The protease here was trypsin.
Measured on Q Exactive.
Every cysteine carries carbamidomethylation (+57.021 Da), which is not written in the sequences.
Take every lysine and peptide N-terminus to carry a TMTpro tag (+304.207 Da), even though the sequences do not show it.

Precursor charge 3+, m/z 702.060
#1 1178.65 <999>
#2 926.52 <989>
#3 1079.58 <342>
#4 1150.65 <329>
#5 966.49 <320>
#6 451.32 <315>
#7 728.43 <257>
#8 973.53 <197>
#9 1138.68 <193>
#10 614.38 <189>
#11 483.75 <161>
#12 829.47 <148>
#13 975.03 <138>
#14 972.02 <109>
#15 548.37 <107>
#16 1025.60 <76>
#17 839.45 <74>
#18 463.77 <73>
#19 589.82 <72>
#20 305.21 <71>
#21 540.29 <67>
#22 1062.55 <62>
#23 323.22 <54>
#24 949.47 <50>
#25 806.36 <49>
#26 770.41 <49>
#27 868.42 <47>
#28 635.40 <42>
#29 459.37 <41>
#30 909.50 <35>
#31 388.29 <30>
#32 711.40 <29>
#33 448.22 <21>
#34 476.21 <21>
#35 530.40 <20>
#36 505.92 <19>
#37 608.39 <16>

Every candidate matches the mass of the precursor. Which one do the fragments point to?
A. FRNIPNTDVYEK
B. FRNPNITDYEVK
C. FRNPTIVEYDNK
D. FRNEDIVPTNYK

D. b and y ions matched in the spectrum: 2 for A, 2 for B, 3 for C and 15 for D.

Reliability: 99%
Fragment ions: [(305.21, "tag ion"), (451.32, "y1+"), (463.77, "y5++"), (476.21, "internal PTNY"), (483.75, "b5++"), (540.29, "b6++"), (589.82, "b7++"), (608.39, "b2+"), (614.38, "y2+"), (711.40, "y3-NH3+"), (728.43, "y3+"), (829.47, "y4+"), (909.50, "y5-NH3+"), (926.52, "y5+"), (949.47, "b5-NH3+"), (966.49, "b5+"), (1025.60, "y6+"), (1062.55, "b6-NH3+"), (1079.58, "b6+"), (1138.68, "y7+"), (1150.65, "a7+"), (1178.65, "b7+")]